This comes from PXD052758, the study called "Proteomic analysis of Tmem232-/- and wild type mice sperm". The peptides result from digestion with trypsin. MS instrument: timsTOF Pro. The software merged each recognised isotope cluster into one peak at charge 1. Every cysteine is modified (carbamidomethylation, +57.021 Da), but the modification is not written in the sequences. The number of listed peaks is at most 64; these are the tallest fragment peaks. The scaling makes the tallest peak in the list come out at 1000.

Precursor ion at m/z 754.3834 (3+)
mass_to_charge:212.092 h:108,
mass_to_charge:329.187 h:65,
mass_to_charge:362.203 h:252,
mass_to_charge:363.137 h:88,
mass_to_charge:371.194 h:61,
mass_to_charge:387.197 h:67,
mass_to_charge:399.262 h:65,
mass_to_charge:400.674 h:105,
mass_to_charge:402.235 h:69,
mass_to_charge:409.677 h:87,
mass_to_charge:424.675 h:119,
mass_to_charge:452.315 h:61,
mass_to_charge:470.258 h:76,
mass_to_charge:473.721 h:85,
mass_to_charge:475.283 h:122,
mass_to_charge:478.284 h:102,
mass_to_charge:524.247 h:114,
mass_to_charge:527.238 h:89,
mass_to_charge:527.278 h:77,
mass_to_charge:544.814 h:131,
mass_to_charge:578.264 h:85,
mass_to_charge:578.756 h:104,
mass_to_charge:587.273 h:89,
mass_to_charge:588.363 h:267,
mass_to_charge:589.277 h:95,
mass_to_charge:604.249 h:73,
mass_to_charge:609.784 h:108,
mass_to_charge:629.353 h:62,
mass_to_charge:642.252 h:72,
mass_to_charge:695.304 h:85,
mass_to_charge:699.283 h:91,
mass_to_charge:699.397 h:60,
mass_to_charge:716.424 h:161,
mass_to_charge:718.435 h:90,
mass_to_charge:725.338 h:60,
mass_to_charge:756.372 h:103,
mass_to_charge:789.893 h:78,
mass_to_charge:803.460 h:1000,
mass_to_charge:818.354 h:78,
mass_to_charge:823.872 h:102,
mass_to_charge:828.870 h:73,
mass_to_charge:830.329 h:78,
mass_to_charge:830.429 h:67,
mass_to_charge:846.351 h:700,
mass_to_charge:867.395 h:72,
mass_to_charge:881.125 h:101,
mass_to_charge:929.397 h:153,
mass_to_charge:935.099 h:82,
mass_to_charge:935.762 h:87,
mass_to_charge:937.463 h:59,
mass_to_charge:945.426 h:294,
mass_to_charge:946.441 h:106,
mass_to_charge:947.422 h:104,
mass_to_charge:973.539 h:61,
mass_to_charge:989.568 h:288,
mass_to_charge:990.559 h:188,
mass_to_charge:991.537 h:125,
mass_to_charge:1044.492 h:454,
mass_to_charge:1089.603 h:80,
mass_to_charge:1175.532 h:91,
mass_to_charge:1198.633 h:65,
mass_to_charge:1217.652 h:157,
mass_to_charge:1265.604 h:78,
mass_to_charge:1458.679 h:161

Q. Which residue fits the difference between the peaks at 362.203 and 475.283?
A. They sit 113.080 apart, and that matches leucine or isoleucine (L/I) (residue mass 113.084).

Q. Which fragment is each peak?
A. y3 +SQK at 362.20 | y4 +L at 475.28 | y5 +L at 588.36 | y6 +Q at 716.42 | y7 +S at 803.46 | y7++ at 402.24 | y9++ +VW at 544.81 | y10 +E at 1217.65 | b4 at 527.24 | b5 +D at 642.25 | b6 +G at 699.28 | b7 +F at 846.35 | b8 +V at 945.43 | b9 +V at 1044.49 | b10++ +E at 587.27 | b12 +VW at 1458.68 | y6-NH3 at 699.40 | b3-NH3 at 363.14 | b10-H2O++ at 578.26 | b10-NH3++ at 578.76 | b14-NH3++ at 828.87 | a7 at 818.35

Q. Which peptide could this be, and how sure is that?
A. NQHFDGFVVEVWSQLLSQK
Conf.: high

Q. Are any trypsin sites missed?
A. None present.

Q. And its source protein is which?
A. Chitinase domain-containing protein 1 (Chid1, Q922Q9), residues 183 to 201.